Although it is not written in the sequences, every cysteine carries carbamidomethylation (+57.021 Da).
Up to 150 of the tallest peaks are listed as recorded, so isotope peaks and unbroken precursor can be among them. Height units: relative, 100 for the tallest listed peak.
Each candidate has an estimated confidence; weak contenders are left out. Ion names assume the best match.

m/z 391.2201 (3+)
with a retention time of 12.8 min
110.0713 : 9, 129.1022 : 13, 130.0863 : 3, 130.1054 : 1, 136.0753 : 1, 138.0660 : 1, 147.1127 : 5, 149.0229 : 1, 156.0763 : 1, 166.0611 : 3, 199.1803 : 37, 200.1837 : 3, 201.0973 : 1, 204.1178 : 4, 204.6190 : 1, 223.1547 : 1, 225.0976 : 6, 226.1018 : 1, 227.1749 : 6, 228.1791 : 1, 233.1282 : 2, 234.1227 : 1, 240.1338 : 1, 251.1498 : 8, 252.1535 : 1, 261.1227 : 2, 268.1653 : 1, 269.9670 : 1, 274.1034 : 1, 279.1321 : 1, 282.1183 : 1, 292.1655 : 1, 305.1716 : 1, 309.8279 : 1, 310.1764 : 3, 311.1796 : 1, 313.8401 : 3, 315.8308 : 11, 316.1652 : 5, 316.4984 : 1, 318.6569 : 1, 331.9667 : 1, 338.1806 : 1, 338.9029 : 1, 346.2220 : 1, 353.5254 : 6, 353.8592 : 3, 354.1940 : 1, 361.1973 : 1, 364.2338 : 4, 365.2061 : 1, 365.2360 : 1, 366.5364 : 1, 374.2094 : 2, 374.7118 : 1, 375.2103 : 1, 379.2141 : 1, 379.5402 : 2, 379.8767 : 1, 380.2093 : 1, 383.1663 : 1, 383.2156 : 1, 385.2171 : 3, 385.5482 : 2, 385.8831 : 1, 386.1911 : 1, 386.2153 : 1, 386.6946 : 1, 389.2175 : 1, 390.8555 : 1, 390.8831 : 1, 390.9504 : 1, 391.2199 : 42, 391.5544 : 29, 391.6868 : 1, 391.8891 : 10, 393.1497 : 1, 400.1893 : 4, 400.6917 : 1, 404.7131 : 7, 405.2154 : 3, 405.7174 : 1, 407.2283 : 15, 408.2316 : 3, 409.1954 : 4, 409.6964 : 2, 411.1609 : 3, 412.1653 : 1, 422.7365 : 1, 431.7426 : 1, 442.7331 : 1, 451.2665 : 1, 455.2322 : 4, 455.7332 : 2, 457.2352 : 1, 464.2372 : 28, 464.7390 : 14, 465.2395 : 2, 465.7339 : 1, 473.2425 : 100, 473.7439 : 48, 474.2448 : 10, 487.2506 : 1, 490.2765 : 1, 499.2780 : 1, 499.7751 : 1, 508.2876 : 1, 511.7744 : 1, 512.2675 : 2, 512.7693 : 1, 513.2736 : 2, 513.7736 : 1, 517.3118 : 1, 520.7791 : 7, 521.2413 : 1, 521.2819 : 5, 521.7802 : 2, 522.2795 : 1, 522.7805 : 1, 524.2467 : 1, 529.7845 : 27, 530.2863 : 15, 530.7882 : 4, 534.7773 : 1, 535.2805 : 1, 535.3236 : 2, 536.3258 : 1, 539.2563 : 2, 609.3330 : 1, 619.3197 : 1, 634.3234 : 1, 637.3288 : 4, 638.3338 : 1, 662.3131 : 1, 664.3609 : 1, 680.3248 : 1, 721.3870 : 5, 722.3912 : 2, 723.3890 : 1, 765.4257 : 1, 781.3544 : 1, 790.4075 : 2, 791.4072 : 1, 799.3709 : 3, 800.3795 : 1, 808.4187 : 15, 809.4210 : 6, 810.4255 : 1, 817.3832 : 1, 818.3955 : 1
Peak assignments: y(1) +K (147.1127) | y(2) +Y (310.1764) | y(3) +P (407.2283) | y(3)++ (204.1178) | y(4) +K (535.3236) | y(4)++ (268.1653) | y(5) +E (664.3609) | y(6) +G (721.3870) | y(6)++ (361.1973) | y(7) +S (808.4187) | y(7)++ (404.7131) | y(8)++ +H (473.2425) | y(8)+++ (315.8308) | y(9)++ +I (529.7845) | y(9)+++ (353.5254) | b(2) +LI (227.1749) | b(3) +H (364.2338) | b(4) +S (451.2665) | b(5) +G (508.2876) | b(6) +E (637.3288) | b(7) +K (765.4257) | b(7)++ (383.2156) | b(8)++ +P (431.7426) | b(9)++ +Y (513.2736) | y(1)-H2O (129.1022) | y(1)-NH3 (130.0863) | y(2)-H2O (292.1655) | y(3)-H2O (389.2175) | y(4)-H2O (517.3118) | y(7)-H2O (790.4075) | y(8)-H2O++ (464.2372) | y(9)-H2O++ (520.7791) | b(3)-H2O (346.2220) | b(5)-H2O (490.2765) | b(6)-H2O (619.3197) | b(7)-H2O++ (374.2094) | b(8)-H2O++ (422.7365) | a(2) (199.1803) | a(6) (609.3330) | p-H2O+++ (385.2171) | p+++ (391.2199) | internal IH-CO (223.1547) | internal HS (225.0976) | internal PY-CO (233.1282) | internal IH (251.1498) | internal PY (261.1227) | internal SGE (274.1034) | internal HSG (282.1183) | internal IHS (338.1806) | internal HSGE (411.1609) | immonium H (110.0713) | immonium Y (136.0753) | y(1)-H2O iso1 (130.1054) | a(2) iso1 (200.1837) | y(3)++ iso1 (204.6190) | internal HS iso1 (226.1018) | b(2) iso1 (228.1791) | internal IH iso1 (252.1535) | y(2) iso1 (311.1796) | y(8)+++ iso1 (316.1652) | y(8)+++ iso2 (316.4984) | y(9)+++ iso1 (353.8592) | y(9)+++ iso2 (354.1940) | b(3) iso1 (365.2360) | b(7)-H2O++ iso1 (374.7118) | b(7)-H2O++ iso2 (375.2103) | p-H2O+++ iso1 (385.5482) | p-H2O+++ iso2 (385.8831) | p-H2O+++ iso3 (386.2153) | p+++ iso1 (391.5544) | p+++ iso2 (391.8891) | y(7)++ iso1 (405.2154) | y(7)++ iso2 (405.7174) | y(3) iso1 (408.2316) | internal HSGE iso1 (412.1653) | y(8)-H2O++ iso1 (464.7390) | y(8)-H2O++ iso2 (465.2395) | y(8)++ iso1 (473.7439) | y(8)++ iso2 (474.2448) | b(9)++ iso1 (513.7736) | y(9)-H2O++ iso1 (521.2819) | y(9)-H2O++ iso2 (521.7802) | y(9)-H2O++ iso3 (522.2795) | y(9)++ iso1 (530.2863) | y(9)++ iso2 (530.7882) | y(4) iso1 (536.3258) | b(6) iso1 (638.3338) | y(6) iso1 (722.3912) | y(6) iso2 (723.3890) | y(7)-H2O iso1 (791.4072) | y(7) iso1 (809.4210) | y(7) iso2 (810.4255)
Proposed sequence: LIHSGEKPYK 99%
Modifications: none; Monoisotopic mass: 1170.6397 Da; Matched intensity: 89%; Order not shown by the fragments: none

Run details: The sample: run type: standard. Spectra were acquired by HCD fragmentation. Source: synthetic peptides.